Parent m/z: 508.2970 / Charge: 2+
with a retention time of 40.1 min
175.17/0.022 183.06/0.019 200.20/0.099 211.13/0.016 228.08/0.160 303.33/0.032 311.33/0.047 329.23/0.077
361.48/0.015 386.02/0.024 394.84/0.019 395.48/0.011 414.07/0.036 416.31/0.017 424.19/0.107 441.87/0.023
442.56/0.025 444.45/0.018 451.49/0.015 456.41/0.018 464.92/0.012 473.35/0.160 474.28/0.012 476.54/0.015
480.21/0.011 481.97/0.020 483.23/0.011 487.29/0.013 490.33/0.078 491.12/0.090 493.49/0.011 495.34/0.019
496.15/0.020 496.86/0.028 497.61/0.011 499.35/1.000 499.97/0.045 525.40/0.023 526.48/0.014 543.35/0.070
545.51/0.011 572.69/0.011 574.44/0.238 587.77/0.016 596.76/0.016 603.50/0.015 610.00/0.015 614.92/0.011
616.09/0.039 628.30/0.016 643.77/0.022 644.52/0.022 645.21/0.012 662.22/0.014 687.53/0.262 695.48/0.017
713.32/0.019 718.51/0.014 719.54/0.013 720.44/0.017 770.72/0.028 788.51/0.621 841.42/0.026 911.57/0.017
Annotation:
175.17,y1
303.33,y2
473.35,y4
574.44,y5
687.53,y6
788.51,y7
228.08,b2
329.23,b3
543.35,b5
841.42,b8
311.33,b3-H2O
424.19,b4-H2O
525.40,b5-H2O
200.20,a2
499.35,prec-H2O^2
474.28,y4 iso1
Call: NLTLTGIQR
ID confidence: firm
Also possible: none
Modified residues: none | Precursor error: -2.7 ppm | Intensity explained: 75% | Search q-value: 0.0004

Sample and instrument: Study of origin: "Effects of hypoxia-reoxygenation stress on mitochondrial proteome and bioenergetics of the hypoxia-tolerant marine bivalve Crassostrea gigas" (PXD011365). The biological material was derived from Magallana gigas. Sample conditions: material: gill mitochondria. Cleaved with trypsin. Spectra were acquired by CID fragmentation. Fragment tolerance: 0.5 m/z.